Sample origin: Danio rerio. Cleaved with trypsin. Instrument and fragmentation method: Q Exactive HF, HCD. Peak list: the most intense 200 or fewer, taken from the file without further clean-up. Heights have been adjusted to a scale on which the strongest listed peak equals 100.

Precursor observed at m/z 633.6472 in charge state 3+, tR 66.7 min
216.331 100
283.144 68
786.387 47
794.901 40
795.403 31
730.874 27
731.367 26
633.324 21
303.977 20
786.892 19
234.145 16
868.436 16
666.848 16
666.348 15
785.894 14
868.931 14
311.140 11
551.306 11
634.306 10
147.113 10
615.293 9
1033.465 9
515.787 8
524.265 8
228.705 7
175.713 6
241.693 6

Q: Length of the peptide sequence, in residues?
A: A total of 16 residues.

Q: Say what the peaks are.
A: 147.11 [y_1 +K] | 234.15 [y_2 +S] | 515.79 [y_9^2] | 551.31 [y_10^2 +A] | 666.35 [y_12^2 +TE] | 730.87 [y_13^2 +E] | 794.90 [y_14^2 +Q] | 868.44 [y_15^2 +F] | 311.14 [b_2 +YF] | 785.89 [y_14-H2O^2] | 786.39 [y_14-NH3^2] | 283.14 [a_2] | 666.85 [y_12^2 M+1] | 786.89 [y_14-NH3^2 M+1] | 795.40 [y_14^2 M+1] | 868.93 [y_15^2 M+1]

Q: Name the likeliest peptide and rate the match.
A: YFQETEAPRPADFLSK
Assignment confidence: 0.99
Alternatives: none found

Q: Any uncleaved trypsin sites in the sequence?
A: No.

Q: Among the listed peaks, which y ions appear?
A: y1, y2, y9, y10, y12, y13, y14 and y15.